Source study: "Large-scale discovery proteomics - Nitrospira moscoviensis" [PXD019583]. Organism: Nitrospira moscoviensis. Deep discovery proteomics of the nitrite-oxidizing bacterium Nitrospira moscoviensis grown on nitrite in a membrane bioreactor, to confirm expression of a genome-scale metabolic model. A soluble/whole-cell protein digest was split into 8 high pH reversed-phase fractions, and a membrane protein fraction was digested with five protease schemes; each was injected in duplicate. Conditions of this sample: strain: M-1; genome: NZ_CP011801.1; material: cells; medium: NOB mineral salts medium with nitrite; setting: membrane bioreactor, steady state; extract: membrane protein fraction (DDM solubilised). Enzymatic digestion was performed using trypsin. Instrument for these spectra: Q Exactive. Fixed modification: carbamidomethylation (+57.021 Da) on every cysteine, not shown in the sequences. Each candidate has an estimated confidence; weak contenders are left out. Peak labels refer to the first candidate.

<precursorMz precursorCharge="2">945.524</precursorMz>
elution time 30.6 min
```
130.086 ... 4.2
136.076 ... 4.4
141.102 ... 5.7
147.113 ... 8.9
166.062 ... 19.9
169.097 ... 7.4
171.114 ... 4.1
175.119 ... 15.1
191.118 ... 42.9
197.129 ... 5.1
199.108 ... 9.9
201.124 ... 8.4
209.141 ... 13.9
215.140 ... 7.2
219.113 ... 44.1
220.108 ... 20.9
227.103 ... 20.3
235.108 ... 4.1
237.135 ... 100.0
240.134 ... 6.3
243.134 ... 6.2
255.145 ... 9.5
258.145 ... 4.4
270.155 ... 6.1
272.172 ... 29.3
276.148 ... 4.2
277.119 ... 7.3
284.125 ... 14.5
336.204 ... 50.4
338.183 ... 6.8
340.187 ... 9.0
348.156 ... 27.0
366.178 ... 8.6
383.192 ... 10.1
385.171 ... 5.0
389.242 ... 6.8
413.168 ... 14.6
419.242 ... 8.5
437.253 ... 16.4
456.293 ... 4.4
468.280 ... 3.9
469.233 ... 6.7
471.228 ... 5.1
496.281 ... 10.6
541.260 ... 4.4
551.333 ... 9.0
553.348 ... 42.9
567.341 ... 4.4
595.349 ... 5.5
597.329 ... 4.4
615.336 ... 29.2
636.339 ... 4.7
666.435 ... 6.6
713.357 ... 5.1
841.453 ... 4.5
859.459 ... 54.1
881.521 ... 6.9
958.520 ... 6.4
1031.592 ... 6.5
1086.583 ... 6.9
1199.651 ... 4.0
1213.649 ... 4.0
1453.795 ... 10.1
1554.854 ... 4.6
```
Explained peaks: 147.113 [y1 +K], 389.242 [y3 +LE], 615.336 [y5 +PE], 859.459 [y7 +PF], 958.520 [y8 +V], 1453.795 [y13], 1554.854 [y14 +T], 237.135 [b2 +VH], 336.204 [b3 +V], 437.253 [b4 +T], 1031.592 [b10], 130.086 [y1-NH3], 258.145 [y2-H2O], 597.329 [y5-H2O], 841.453 [y7-H2O], 419.242 [b4-H2O], 209.141 [a2], 284.125 [int(PGE)], 338.183 [int(HVT)], 340.187 [int(PEL)], 383.192 [int(PGEV)], 385.171 [int(TPGE)], 469.233 [int(PELE)], 471.228 [int(PFPE)], 496.281 [int(PGEVL)], 595.349 [int(PGEVLV)], 713.357 [int(PFPELE)]
Sequence: VHVTPGEVLVPFPELEK - near certain, 99%
PTMs: none
Elemental formula: C89H140N20O25
Intensity explained: 48%
Bonds covered: 8 of 16
Source protein: Putative Quinol-cytochrome c reductase, FeS subunit, modulated with PRC-barrel (Modular protein) (NITMOv2_0734, A0A0K2G8A8)
Protein positions: 96-112
Neutral mass: 1889.033 Da